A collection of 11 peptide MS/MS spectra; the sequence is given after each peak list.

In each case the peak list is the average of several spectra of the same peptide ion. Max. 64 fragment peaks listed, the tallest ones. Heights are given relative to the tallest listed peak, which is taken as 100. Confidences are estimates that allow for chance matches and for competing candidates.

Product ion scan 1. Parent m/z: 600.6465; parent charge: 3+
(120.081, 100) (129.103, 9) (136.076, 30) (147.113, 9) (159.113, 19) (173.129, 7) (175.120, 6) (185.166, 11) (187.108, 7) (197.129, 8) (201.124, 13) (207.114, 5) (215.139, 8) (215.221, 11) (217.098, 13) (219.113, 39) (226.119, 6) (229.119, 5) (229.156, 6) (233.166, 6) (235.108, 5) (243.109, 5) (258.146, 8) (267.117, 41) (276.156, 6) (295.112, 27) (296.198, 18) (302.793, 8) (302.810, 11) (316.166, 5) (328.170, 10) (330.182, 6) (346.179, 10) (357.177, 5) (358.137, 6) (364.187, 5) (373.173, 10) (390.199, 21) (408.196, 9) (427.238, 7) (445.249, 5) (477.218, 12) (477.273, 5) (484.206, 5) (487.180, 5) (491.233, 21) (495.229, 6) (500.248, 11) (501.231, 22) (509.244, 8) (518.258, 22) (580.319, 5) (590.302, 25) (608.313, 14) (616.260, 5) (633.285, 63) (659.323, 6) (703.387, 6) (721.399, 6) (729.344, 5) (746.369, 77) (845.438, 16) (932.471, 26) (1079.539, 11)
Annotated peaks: [(147.113, "y1 +K"), (276.156, "y2 +E"), (390.199, "y3 +N"), (518.258, "y4 +Q"), (633.285, "y5 +D"), (746.369, "y6 +L"), (845.438, "y7 +V"), (932.471, "y8 +S"), (1079.539, "y9 +F"), (295.112, "b2 +YM"), (408.196, "b3 +I"), (509.244, "b4 +T"), (608.313, "b5 +V"), (721.399, "b6 +I"), (129.103, "y1-H2O"), (258.146, "y2-H2O"), (373.173, "y3-NH3"), (500.248, "y4-H2O"), (501.231, "y4-NH3"), (616.260, "y5-NH3"), (729.344, "y6-NH3"), (491.233, "b4-H2O"), (590.302, "b5-H2O"), (703.387, "b6-H2O"), (267.117, "a2"), (580.319, "a5"), (159.113, "internal SV-CO"), (173.129, "internal TV-CO"), (187.108, "internal SV"), (197.129, "internal IT-H2O"), (201.124, "internal TV"), (207.114, "internal FS-CO"), (215.139, "internal IT"), (217.098, "internal FS-H2O"), (229.119, "internal LD"), (235.108, "internal FS"), (243.109, "internal QN"), (328.170, "internal MIT-H2O"), (346.179, "internal MIT"), (357.177, "internal LDQ"), (358.137, "internal DQN"), (445.249, "internal MITV"), (487.180, "internal DQNE"), (120.081, "imm F"), (136.076, "imm Y")]
Call: YMITVIFSVLDQNEK [99%]

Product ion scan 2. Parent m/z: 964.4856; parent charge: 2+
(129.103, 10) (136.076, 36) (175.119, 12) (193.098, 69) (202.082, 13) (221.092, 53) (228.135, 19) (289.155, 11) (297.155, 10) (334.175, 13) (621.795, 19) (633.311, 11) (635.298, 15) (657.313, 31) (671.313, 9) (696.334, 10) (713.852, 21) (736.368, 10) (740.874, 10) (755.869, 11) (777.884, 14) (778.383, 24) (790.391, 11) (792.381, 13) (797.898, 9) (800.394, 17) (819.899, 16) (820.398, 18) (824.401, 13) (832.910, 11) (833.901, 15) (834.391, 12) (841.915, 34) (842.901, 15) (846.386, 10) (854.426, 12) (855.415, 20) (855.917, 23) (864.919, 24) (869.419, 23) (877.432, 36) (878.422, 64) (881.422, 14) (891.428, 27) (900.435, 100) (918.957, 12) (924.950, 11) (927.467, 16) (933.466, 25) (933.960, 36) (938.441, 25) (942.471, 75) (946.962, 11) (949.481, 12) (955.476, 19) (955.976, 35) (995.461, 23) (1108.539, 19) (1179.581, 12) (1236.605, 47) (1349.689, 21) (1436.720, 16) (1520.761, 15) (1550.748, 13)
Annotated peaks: [(696.334, "y6"), (824.401, "y7 +Q"), (881.422, "y8 +G"), (938.441, "y9 +G"), (740.874, "y15^2"), (797.898, "y16^2 +N"), (221.092, "b2 +GY"), (334.175, "b3 +I"), (927.467, "y18-NH3^2"), (193.098, "a2"), (955.476, "p-H2O^2"), (955.976, "p-NH3^2"), (136.076, "imm Y")]
Call: GYINSLGALTGGQALQQAK + a potassium ion in place of a proton (+37.956 Da) (site open) [90%]; else YRQRYLDLISNDESR [10%]
Different peptides fit this precursor.

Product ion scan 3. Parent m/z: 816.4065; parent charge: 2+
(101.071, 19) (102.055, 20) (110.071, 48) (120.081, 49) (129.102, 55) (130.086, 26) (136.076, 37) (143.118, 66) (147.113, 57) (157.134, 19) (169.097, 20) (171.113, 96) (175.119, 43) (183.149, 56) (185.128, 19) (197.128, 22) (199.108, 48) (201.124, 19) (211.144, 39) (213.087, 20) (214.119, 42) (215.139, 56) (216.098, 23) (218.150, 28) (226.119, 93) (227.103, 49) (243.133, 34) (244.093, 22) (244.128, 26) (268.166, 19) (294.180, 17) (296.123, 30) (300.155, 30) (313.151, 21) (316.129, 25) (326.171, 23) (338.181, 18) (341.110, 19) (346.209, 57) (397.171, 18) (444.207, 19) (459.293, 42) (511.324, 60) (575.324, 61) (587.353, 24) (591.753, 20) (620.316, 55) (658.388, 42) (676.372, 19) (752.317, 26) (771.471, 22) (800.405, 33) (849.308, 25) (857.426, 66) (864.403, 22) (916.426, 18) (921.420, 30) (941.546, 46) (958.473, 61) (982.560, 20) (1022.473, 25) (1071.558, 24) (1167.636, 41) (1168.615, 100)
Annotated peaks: [(147.113, "y1 +K"), (218.150, "y2 +A"), (346.209, "y4 +GA"), (459.293, "y5 +L"), (587.353, "y6 +Q"), (658.388, "y7 +A"), (771.471, "y8 +L"), (244.128, "b3 +GSV"), (129.102, "y1-H2O"), (130.086, "y1-NH3"), (201.124, "y2-NH3"), (226.119, "b3-H2O"), (101.071, "imm Q"), (102.055, "imm E")]
Call: GSVNPEC[Carbamidomethyl]T[Oxidation]LAQLGAAK [99%]

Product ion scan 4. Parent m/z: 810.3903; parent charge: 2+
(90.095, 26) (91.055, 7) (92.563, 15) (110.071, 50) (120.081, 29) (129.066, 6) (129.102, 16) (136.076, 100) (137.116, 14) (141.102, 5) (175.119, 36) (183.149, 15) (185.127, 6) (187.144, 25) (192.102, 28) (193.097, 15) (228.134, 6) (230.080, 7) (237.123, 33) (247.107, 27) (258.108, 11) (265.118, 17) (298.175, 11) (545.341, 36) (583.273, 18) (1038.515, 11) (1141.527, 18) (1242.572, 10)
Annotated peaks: [(175.119, "y1 +R"), (545.341, "y5"), (1038.515, "y9"), (1141.527, "y10 +C"), (1242.572, "y11 +T"), (265.118, "b2 +YT"), (247.107, "b2-H2O"), (237.123, "a2"), (185.127, "internal LA"), (230.080, "internal ND"), (136.076, "imm Y")]
Call: YTLTCTYNDLASVR [90%]

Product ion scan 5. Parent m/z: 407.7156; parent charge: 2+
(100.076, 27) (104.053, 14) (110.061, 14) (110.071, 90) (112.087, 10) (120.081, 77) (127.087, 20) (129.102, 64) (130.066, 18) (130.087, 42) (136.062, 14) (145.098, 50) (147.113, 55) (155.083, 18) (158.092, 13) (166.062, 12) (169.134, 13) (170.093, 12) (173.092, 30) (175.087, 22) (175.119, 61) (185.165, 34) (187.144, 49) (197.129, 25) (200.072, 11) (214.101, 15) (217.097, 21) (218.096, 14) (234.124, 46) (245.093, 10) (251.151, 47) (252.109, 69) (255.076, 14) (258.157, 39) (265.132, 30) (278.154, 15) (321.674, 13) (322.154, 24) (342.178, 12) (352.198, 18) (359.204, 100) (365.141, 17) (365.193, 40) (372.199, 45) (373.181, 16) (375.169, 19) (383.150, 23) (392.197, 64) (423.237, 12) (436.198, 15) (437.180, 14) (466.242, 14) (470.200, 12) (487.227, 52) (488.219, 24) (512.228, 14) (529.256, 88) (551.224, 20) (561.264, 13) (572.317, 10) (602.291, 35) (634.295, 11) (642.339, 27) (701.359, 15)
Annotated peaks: [(147.113, "y1 +K"), (278.154, "y2 +M"), (392.197, "y3 +N"), (529.256, "y4 +H"), (265.132, "y4^2"), (642.339, "y5 +L"), (321.674, "y5^2"), (372.199, "y6^2 +T"), (173.092, "b2 +AT"), (423.237, "b4 +LH"), (129.102, "y1-H2O"), (130.087, "y1-NH3"), (375.169, "y3-NH3"), (512.228, "y4-NH3"), (155.083, "b2-H2O"), (145.098, "a2"), (352.198, "internal TLH"), (365.193, "internal LHN"), (383.150, "internal HNM"), (466.242, "internal TLHN"), (104.053, "imm M"), (110.071, "imm H")]
Call: ATLHNMK [99%]

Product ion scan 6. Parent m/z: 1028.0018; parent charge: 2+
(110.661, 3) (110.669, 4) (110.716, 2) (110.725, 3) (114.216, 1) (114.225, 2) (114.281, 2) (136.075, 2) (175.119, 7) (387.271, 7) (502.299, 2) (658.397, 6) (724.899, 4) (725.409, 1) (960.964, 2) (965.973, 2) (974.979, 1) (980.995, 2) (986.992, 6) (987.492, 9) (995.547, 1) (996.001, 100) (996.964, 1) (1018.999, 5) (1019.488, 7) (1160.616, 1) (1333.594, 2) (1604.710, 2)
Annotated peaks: [(175.119, "y1 +R"), (387.271, "y3 +VI"), (502.299, "y4 +D"), (658.397, "y5 +R"), (1333.594, "b12-CH4SO"), (996.001, "p-CH4SO^2"), (1018.999, "p-H2O^2"), (1019.488, "p-NH3^2"), (136.075, "imm Y")]
Call: YSYEASLM[Oxidation]ALHDRDVIR [90%]

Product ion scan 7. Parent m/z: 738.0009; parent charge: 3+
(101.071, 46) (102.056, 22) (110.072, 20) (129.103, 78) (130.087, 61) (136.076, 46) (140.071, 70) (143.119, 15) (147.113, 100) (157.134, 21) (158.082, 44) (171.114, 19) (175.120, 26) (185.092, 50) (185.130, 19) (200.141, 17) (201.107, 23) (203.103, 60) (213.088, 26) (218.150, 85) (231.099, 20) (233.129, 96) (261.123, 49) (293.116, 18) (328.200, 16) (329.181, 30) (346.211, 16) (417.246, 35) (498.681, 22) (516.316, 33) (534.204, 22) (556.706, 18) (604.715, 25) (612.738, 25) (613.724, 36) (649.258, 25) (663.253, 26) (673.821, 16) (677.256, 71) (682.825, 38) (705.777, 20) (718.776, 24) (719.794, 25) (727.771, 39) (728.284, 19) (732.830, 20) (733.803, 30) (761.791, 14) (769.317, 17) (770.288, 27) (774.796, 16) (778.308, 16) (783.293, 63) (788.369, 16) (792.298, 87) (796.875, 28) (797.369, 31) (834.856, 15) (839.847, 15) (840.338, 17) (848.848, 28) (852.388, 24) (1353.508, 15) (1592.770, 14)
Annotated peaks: [(147.113, "y1 +K"), (218.150, "y2 +A"), (346.211, "y3 +Q"), (417.246, "y4 +A"), (516.316, "y5 +V"), (682.825, "y12^2"), (1592.770, "y14 +PM"), (796.875, "y14^2"), (231.099, "b2 +ET"), (129.103, "y1-H2O"), (130.087, "y1-NH3"), (200.141, "y2-H2O"), (328.200, "y3-H2O"), (329.181, "y3-NH3"), (673.821, "y12-H2O^2"), (788.369, "y14-NH3^2"), (852.388, "y15-H2O^2"), (213.088, "b2-H2O"), (102.056, "a1"), (203.103, "a2"), (101.071, "imm Q"), (136.076, "imm Y"), (797.369, "y14^2 iso1")]
Call: ETPYEPMPENVEEIVAQAK and a potassium ion in place of a proton (+37.956 Da), position not fixed by the fragments [90%]

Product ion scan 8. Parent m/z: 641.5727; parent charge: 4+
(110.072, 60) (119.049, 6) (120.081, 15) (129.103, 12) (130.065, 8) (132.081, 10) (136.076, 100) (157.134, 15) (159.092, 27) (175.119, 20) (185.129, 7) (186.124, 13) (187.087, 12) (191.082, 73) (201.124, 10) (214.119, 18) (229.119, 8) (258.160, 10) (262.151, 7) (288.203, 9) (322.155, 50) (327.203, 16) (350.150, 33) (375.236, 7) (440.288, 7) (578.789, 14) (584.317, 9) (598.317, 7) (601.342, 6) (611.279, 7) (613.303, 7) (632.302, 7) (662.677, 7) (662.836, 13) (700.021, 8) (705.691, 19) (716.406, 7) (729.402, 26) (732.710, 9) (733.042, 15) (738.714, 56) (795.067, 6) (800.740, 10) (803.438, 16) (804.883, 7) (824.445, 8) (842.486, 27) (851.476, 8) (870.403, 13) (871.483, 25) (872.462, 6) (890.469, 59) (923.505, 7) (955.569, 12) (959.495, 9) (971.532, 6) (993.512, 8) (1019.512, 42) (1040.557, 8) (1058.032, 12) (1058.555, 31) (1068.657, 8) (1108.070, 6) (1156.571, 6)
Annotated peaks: [(175.119, "y1 +R"), (262.151, "y2 +S"), (375.236, "y3 +L"), (716.406, "y6 +NNL"), (803.438, "y7 +S"), (890.469, "y8 +S"), (1019.512, "y9 +E"), (1156.571, "y10 +H"), (578.789, "y10^2"), (993.512, "y18^2"), (662.677, "y18^3"), (1058.032, "y19^2 +E"), (705.691, "y19^3"), (738.714, "y20^3 +V"), (800.740, "y21^3 +W"), (350.150, "b2 +YW"), (872.462, "y8-H2O"), (613.303, "y11-H2O^2"), (322.155, "a2"), (201.124, "internal LS"), (229.119, "internal VE"), (110.072, "imm H"), (120.081, "imm F"), (136.076, "imm Y"), (159.092, "imm W")]
Call: YWVEAVRPATFSHESSNNLLSR [99%]

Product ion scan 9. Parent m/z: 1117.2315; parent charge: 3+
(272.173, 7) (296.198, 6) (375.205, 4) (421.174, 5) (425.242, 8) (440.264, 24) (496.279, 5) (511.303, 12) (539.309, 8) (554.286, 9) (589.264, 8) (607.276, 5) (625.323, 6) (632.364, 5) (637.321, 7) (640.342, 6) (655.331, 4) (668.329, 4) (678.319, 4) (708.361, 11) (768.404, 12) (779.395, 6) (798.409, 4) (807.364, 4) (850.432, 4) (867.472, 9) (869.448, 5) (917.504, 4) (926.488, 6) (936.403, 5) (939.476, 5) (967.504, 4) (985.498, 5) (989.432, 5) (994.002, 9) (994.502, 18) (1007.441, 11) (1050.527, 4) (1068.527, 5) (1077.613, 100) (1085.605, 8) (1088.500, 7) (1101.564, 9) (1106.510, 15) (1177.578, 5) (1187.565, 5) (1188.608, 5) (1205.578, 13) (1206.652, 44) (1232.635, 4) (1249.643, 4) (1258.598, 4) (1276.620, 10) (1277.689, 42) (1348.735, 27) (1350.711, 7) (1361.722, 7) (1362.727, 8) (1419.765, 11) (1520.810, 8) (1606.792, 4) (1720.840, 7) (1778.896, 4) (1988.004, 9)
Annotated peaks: [(272.173, "y2 +PR"), (440.264, "y4 +PA"), (511.303, "y5 +A"), (640.342, "y6 +E"), (768.404, "y7 +Q"), (867.472, "y8 +V"), (1077.613, "y10 +PI"), (539.309, "y10^2"), (1206.652, "y11 +E"), (1277.689, "y12 +A"), (1348.735, "y13 +A"), (1419.765, "y14 +A"), (1520.810, "y15 +T"), (1778.896, "y17 +EE"), (939.476, "y18^2 +V"), (421.174, "b3 +YEQ"), (607.276, "b5 +SV"), (678.319, "b6 +A"), (807.364, "b7 +E"), (936.403, "b8 +E"), (1007.441, "b9 +A"), (1106.510, "b10 +V"), (1205.578, "b11 +V"), (1276.620, "b12 +A"), (425.242, "y8-H2O^2"), (589.264, "b5-H2O"), (989.432, "b9-H2O"), (1088.500, "b10-H2O"), (1187.565, "b11-H2O"), (1258.598, "b12-H2O"), (1177.578, "a11"), (296.198, "internal PVV"), (554.286, "internal PVVEE"), (655.331, "internal PVVEET")]
Call: YEQSVAEEAVVAPVVEETAAAEPIVQEAPAPR [99%]

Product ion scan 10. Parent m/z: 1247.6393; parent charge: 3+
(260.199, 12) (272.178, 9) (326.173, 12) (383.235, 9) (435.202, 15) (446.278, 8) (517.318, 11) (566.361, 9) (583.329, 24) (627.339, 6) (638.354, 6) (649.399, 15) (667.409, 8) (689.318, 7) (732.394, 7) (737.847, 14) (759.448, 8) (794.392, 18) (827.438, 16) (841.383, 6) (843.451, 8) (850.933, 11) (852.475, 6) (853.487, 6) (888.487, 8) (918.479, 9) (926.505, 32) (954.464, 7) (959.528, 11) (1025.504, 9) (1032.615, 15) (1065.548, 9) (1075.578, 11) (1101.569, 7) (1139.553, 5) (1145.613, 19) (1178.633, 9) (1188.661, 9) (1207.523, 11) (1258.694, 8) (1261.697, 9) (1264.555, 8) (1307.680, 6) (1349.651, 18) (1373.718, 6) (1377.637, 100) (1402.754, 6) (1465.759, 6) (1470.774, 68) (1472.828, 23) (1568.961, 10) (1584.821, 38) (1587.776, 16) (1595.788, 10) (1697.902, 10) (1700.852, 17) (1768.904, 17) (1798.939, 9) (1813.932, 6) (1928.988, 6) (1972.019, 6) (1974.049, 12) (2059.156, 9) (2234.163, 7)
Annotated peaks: [(260.199, "y2 +LK"), (446.278, "y3 +W"), (517.318, "y4 +A"), (759.448, "y6 +EI"), (888.487, "y7 +E"), (959.528, "y8 +A"), (1145.613, "y9 +W"), (1258.694, "y10 +I"), (1373.718, "y11 +D"), (1470.774, "y12 +P"), (1584.821, "y13 +N"), (1697.902, "y14 +I"), (1798.939, "y15 +T"), (1207.523, "b9"), (1264.555, "b10 +G"), (1377.637, "b11 +I"), (689.318, "b11^2"), (737.847, "b12^2 +P"), (1587.776, "b13 +L"), (794.392, "b13^2"), (1700.852, "b14 +I"), (850.933, "b14^2"), (1813.932, "b15 +L"), (1768.904, "y30-H2O^2"), (272.178, "a2"), (1349.651, "a11"), (326.173, "internal PDI"), (566.361, "internal PLILE"), (667.409, "internal PLILET")]
Call: WIMQDDRFDGIPLILETINPDIWAEEIAWLK [99%]

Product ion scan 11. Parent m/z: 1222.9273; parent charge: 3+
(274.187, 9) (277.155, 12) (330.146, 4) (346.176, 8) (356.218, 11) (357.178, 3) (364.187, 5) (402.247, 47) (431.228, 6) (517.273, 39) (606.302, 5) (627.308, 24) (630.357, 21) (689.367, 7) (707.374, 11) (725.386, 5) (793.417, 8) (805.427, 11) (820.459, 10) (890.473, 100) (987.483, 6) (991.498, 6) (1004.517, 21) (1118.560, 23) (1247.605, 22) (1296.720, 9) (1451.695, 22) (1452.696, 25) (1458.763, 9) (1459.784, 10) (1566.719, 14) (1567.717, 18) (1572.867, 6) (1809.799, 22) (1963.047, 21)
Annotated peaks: [(274.187, "y2 +VR"), (402.247, "y3 +Q"), (517.273, "y4 +D"), (630.357, "y5 +L"), (793.417, "y6 +Y"), (890.473, "y7 +P"), (1004.517, "y8 +N"), (1118.560, "y9 +N"), (1247.605, "y10 +E"), (1451.695, "y12 +GF"), (1566.719, "y13 +D"), (277.155, "b2 +YL"), (364.187, "b3 +S"), (725.386, "b6 +FLT"), (1458.763, "b12"), (987.483, "y8-NH3"), (346.176, "b3-H2O"), (707.374, "b6-H2O"), (820.459, "b7-H2O"), (330.146, "internal PTM"), (357.178, "internal LDQ"), (606.302, "internal PTMYI"), (1452.696, "y12 iso1"), (1459.784, "b12 iso1"), (1567.717, "y13 iso1")]
Call: YLSFLTLKPTMYIAN[Deamidated]VN[Deamidated]EDGFENNPYLDQVR [99%]

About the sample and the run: The specimen is from Escherichia coli. Method used for fragmentation: HCD.